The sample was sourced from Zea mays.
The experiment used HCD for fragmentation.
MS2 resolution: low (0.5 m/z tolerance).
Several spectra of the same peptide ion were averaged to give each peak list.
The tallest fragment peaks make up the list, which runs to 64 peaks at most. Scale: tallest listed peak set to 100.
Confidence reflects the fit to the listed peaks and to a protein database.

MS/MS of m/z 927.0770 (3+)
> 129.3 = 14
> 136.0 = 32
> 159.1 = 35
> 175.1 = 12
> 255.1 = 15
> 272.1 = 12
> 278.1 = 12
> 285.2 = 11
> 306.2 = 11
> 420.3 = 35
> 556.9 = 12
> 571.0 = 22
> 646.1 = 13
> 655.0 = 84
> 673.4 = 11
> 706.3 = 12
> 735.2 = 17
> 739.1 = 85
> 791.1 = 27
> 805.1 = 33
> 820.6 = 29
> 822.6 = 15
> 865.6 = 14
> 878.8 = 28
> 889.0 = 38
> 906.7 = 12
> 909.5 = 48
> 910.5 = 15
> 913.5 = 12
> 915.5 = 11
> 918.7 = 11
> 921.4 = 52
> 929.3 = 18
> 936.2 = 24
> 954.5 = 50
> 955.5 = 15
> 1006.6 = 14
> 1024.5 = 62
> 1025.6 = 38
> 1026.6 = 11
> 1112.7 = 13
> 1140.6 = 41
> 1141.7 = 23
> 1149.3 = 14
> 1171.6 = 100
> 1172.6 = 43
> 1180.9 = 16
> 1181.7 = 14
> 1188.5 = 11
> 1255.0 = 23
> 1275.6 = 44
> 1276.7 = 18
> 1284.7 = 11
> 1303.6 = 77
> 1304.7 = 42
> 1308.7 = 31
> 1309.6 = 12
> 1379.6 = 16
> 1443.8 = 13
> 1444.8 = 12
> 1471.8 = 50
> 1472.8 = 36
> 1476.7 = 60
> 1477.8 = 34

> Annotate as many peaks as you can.
175.1 [y1+ +R]; 306.2 [y2+ +M]; 420.3 [y3+ +N]; 909.5 [y8+]; 1024.5 [y9+ +D]; 1171.6 [y10+ +F]; 1308.7 [y11+ +H]; 655.0 [y11++]; 1379.6 [y12+ +A]; 1476.7 [y13+ +P]; 739.1 [y13++]; 820.6 [y14++ +Y]; 913.5 [y15++ +W]; 1149.3 [y20++]; 1255.0 [y22++ +PN]; 889.0 [y23+++ +R]; 272.1 [b2+ +DR]; 954.5 [b9+]; 1140.6 [b10+ +W]; 571.0 [b10++]; 1303.6 [b11+ +Y]; 1471.8 [b13+ +PA]; 805.1 [b14++ +H]; 878.8 [b15++ +F]; 936.2 [b16++ +D]; 1180.9 [b21++]; 255.1 [b2-NH3+]; 1112.7 [a10+]; 1275.6 [a11+]; 1006.6 [y17++ or y9-H2O+]; 921.4 [precursor-H2O+++]; 159.1 [immonium W]; 910.5 [y8+ isotope]; 955.5 [b9+ isotope]; 1025.6 [y9+ isotope]; 1141.7 [b10+ isotope]; 1172.6 [y10+ isotope]; 1304.7 [b11+ isotope]; 1309.6 [y11+ isotope]; 1472.8 [b13+ isotope]; 1477.8 [y13+ isotope]

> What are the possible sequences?
DRPNPSTGEWYPAHFDSSTVDNMR (99%)

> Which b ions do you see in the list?
b2, b9, b10, b11, b13, b14, b15, b16 and b21.

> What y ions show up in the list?
y1, y2, y3, y8, y9, y10, y11, y12, y13, y14, y15, y20, y22 and y23.